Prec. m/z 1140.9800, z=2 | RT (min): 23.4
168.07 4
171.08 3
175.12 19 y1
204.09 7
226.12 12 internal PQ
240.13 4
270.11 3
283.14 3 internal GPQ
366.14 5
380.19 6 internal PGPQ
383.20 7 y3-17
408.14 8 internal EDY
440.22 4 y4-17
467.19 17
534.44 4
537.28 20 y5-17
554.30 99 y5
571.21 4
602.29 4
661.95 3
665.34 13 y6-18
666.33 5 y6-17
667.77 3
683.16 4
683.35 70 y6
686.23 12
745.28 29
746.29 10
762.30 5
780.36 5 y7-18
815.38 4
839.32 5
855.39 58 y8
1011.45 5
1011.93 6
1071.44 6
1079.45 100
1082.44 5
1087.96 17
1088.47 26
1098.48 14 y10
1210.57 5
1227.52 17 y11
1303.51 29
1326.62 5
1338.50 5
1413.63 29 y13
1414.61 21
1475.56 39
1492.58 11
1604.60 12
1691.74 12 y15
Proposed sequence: (+42.01)-M(+15.99)REDYDSVEQDGDEPGPQR
Estimated probability: 0.99
Alternatives: none in contention
PTMs: acetylation on the N-terminus and oxidation on M1
Molecular formula: C91H137N27O40S
Theoretical neutral mass: 2279.9237 Da
Precursor error: +9.5 ppm
Matched intensity: 49%
Taxon: Homo sapiens
Neutral mass: 2279.945 Da

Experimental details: The sample is from Homo sapiens. The digest was prepared with trypsin. MS2 fragmentation method: HCD.